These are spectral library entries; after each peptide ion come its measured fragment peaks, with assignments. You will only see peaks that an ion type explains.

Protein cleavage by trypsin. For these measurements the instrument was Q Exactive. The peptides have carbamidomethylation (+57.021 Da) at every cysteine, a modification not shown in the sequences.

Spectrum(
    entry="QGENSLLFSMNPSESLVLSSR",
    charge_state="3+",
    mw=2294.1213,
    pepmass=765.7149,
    mz_array=[185.16, 201.12, 213.16, 246.09, 262.15, 349.18, 462.27, 499.18, 561.34, 629.29, 674.42, 724.36, 742.37, 761.45, 871.43, 890.50, 959.45, 977.53, 1056.57, 1074.58, 1188.62],
    intensity_array=[24, 6, 26, 7, 6, 13, 19, 6, 27, 6, 10, 10, 11, 27, 5, 22, 27, 26, 13, 100, 19],
    annotation=["internal-LV-CO", "internal-SL", "internal-LV", "internal-MN", "y2", "y3", "y4", "b5-NH3", "y5", "b6", "y6", "b7-H2O", "b7", "y7", "b8-H2O", "y8", "b9-NH3", "y9", "y10-H2O", "y10", "y11"]
)
Assignment confidence: 99%

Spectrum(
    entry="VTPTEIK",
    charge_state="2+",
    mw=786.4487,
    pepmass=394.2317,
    mz_array=[70.07, 74.06, 86.10, 102.05, 147.11, 173.13, 201.12, 260.20, 310.14, 328.15, 371.23, 389.24, 441.23, 490.29, 587.34],
    intensity_array=[65, 16, 72, 6, 19, 100, 45, 26, 24, 37, 8, 5, 11, 17, 71],
    annotation=["imm. P", "imm. T", "imm. L/I", "imm. E", "y1", "a2", "b2", "y2", "internal-PTE-H2O", "internal-PTE", "y3-H2O", "y3", "internal-PTEI", "y4", "y5"]
)
Assignment confidence: 95%

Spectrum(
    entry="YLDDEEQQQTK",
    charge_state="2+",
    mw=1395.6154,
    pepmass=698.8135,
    mz_array=[102.06, 129.10, 130.09, 136.08, 201.12, 229.12, 230.15, 231.06, 245.08, 249.16, 257.12, 259.09, 277.15, 342.09, 358.21, 359.19, 360.10, 376.22, 392.18, 487.25, 489.15, 504.28, 507.21, 615.31, 632.34, 743.37, 761.38, 872.41, 890.42, 987.43, 1005.45, 1103.45, 1120.48, 1233.57],
    intensity_array=[3, 8, 4, 100, 3, 4, 2, 3, 3, 74, 4, 2, 9, 2, 8, 5, 5, 6, 6, 8, 3, 6, 2, 5, 9, 3, 13, 4, 10, 2, 15, 6, 45, 6],
    annotation=["imm. E", "y1-H2O", "y1-NH3", "imm. Y", "internal-LD-CO", "internal-LD", "y2-H2O", "internal-DD", "internal-DE", "a2", "internal-QQ", "internal-EE", "b2", "internal-DDE-H2O", "y3-H2O", "y3-NH3", "internal-DDE", "y3", "b3", "y4-NH3", "internal-DDEE", "y4", "b4", "y5-NH3", "y5", "y6-H2O", "y6", "y7-H2O", "y7", "y8-H2O", "y8", "y9-NH3", "y9", "y10"]
)
Assignment confidence: 99%

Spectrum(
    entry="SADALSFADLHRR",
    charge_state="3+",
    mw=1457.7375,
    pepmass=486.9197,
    mz_array=[112.09, 120.08, 159.08, 175.12, 187.07, 274.10, 291.19, 492.75, 581.36, 750.40, 914.49, 984.50, 1001.53, 1114.61, 1185.65, 1282.66, 1300.67, 1371.71],
    intensity_array=[7, 64, 40, 53, 14, 22, 26, 8, 8, 11, 11, 11, 43, 41, 62, 10, 100, 11],
    annotation=["imm. R-NH3", "imm. F", "b2", "y1", "internal-AD", "b3", "y4 2+", "y8-NH3 2+", "y4", "y6-NH3", "y7", "y8-NH3", "y8", "y9", "y10", "y11-H2O", "y11", "y12"]
)
Assignment confidence: 99%

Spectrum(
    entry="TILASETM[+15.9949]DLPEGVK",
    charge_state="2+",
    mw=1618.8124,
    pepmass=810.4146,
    mz_array=[129.10, 187.14, 197.13, 201.12, 215.14, 217.08, 229.12, 303.20, 328.22, 383.19, 529.30, 642.38, 757.41, 904.44, 941.49, 1005.49, 1070.54, 1134.54, 1157.57, 1221.57, 1228.60, 1292.60, 1341.69, 1405.69],
    intensity_array=[25, 100, 6, 9, 78, 8, 12, 12, 27, 13, 77, 29, 12, 14, 20, 19, 7, 11, 29, 32, 20, 21, 13, 11],
    annotation=["y1-H2O", "a2", "b2-H2O", "internal-DL-CO", "b2", "internal-SE", "internal-DL", "y3", "b3", "internal-PEGV", "y5", "y6", "y7", "y8", "y9-CH4SO", "y9", "y10-CH4SO", "y10", "y11-CH4SO", "y11", "y12-CH4SO", "y12", "y13-CH4SO", "y13"]
)
Assignment confidence: 99%

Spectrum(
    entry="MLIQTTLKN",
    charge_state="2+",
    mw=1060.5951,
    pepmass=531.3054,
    mz_array=[84.08, 86.10, 104.05, 217.14, 243.14, 245.13, 261.16, 374.24, 444.24, 475.29, 576.34, 687.37, 704.39, 799.47, 817.48],
    intensity_array=[12, 70, 31, 100, 14, 42, 24, 5, 5, 4, 17, 9, 10, 3, 16],
    annotation=["imm. K-NH3", "imm. L/I", "imm. M", "a2", "y2-H2O", "b2", "y2", "y3", "internal-IQTT", "y4", "y5", "y6-NH3", "y6", "y7-H2O", "y7"]
)
Assignment confidence: 99%